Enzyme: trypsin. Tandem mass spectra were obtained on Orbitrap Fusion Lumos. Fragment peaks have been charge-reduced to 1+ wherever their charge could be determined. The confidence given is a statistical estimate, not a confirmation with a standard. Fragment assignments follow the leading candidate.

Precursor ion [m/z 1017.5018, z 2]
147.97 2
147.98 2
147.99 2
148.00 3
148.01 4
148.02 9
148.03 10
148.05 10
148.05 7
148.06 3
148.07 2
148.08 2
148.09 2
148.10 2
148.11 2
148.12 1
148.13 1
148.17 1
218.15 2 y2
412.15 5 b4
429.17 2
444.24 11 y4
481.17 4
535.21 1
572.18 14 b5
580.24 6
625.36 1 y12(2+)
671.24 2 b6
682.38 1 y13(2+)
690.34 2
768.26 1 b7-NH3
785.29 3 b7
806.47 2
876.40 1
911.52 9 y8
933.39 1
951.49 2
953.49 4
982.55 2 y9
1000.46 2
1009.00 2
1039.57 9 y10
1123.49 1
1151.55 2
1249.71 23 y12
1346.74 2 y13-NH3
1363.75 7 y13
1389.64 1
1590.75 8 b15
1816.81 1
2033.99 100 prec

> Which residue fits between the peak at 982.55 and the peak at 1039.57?
Taking the difference yields 57.02, in agreement with glycine (G), residue mass 57.02.

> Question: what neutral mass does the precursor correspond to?
That works out to 2032.989 Da: (m/z − 1.00728) × 2.

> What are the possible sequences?
(-17.03)-QDANC(+57.02)VNPLGAPEKLPEAK
Assignment confidence: 0.99

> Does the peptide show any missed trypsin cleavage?
Count: 1. Location: after K14.

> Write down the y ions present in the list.
y2, y4, y8, y9, y10, y12 and y13.

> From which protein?
Receptor-type tyrosine-protein phosphatase C (PTPRC, P08575), residues 1257 to 1275.